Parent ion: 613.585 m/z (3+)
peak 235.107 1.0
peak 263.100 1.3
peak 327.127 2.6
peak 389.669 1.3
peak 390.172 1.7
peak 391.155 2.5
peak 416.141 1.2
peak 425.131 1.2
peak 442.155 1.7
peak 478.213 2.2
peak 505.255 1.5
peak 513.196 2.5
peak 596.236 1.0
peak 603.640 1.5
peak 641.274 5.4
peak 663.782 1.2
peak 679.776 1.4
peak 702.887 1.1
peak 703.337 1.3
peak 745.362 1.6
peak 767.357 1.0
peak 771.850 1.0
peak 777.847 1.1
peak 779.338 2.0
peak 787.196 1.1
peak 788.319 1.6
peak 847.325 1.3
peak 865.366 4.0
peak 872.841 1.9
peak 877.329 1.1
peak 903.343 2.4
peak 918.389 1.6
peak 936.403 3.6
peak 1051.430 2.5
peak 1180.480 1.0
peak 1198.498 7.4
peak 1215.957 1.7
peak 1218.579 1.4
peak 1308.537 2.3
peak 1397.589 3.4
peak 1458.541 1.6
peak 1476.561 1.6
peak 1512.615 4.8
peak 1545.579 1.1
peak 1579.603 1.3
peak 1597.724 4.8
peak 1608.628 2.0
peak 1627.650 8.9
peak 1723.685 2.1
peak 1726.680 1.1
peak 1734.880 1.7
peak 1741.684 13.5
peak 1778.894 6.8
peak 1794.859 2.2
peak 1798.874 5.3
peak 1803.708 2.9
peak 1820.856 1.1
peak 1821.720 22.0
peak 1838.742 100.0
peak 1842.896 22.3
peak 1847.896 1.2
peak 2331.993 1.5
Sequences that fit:
* PNDDAQFDASHYDSEK | very high, 99%
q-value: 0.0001
Protein: Histone-binding protein RBBP4 (Rbbp4, Q60972)
Location: 87-102
Taxon: Mus musculus
Precursor neutral mass: 1837.733 Da
Residues whose order the peaks leave open: Q6-F7, S14-K16
Peak assignments: b3+ = 327.127 | y6++ = 389.669 | internal-NDDA = 416.141 | b4-NH3+ = 425.131 | b4+ = 442.155 | y4+ = 478.213 | b5+ = 513.196 | y5+ = 641.274 | y11++ = 663.782 | b7+ = 788.319 | y7+ = 865.366 | b8+ = 903.343 | y8-H2O+ = 918.389 | y8+ = 936.403 | y9+ = 1051.430 | y11-H2O+ = 1308.537 | y12+ = 1397.589 | b13-H2O+ = 1458.541 | b13+ = 1476.561 | y13+ = 1512.615 | b14-H2O+ = 1545.579 | y14+ = 1627.650 | y15-H2O+ = 1723.685 | y15+ = 1741.684 | precursor+ = 1838.742

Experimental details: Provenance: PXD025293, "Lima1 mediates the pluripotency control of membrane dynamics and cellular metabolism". The sample under study is from Mus musculus. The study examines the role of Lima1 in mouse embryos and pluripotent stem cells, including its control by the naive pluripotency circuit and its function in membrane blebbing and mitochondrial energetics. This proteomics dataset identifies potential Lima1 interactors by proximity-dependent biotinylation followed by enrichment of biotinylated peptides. The sample: treatment: proximity-dependent biotinylation of Lima1 interactors; extract: anti-biotin antibody enrichment of biotinylated peptides. Enzymatic digestion was performed using trypsin. Run on timsTOF Pro. Multiply charged fragments may be listed at their singly charged m/z, since the data were charge-deconvoluted.